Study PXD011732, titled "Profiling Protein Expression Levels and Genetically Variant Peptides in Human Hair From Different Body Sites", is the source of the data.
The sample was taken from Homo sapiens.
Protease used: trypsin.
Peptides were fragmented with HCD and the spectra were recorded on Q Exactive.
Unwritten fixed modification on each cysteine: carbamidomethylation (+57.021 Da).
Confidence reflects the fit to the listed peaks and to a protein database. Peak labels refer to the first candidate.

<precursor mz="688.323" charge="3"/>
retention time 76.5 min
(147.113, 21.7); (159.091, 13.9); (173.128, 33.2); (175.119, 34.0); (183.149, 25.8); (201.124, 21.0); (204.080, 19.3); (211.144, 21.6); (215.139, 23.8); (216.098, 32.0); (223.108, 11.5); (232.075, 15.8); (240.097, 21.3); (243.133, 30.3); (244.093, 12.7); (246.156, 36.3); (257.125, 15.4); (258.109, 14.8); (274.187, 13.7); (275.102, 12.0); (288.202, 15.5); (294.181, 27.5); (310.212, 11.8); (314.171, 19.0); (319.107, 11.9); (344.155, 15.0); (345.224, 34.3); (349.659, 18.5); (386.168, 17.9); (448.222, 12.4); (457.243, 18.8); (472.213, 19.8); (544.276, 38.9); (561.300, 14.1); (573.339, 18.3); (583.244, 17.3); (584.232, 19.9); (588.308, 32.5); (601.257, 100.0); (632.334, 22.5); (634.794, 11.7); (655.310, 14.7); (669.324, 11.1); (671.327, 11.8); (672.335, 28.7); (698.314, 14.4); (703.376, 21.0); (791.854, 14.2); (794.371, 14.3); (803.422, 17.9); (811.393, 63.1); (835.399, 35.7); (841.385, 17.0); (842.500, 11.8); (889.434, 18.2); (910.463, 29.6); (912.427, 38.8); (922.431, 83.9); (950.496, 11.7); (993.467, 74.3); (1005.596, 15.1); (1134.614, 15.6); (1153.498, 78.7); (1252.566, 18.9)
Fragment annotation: [(147.113, "y1 +K"), (294.181, "y2 +F"), (457.243, "y3 +Y"), (544.276, "y4 +S"), (672.335, "y5 +Q"), (835.399, "y6 +Y"), (922.431, "y7 +S"), (993.467, "y8 +A"), (1153.498, "y9 +C"), (1252.566, "y10 +V"), (216.098, "b2 +SQ"), (344.155, "b3 +Q"), (472.213, "b4 +Q"), (601.257, "b5 +E"), (698.314, "b6 +P"), (811.393, "b7 +L"), (910.463, "b8 +V"), (655.310, "y5-NH3"), (583.244, "b5-H2O"), (584.232, "b5-NH3"), (794.371, "b7-NH3"), (183.149, "int PL-CO"), (204.080, "int CA-CO"), (211.144, "int PL"), (232.075, "int CA"), (240.097, "int QE-H2O"), (257.125, "int QQ"), (258.109, "int QE"), (310.212, "int PLV"), (319.107, "int CAS"), (386.168, "int QQE")]
Sequence: SQQQEPLVCASYQSYFK
P(correct): 0.99
Mods: only the fixed ones; Monoisotopic mass: 2061.9466 Da; Backbone bonds with an ion: 15 of 16; Protein: Keratin, type I cuticular Ha3-I (KRT33A, O76009); Species: Homo sapiens; Measured neutral mass: 2061.947 Da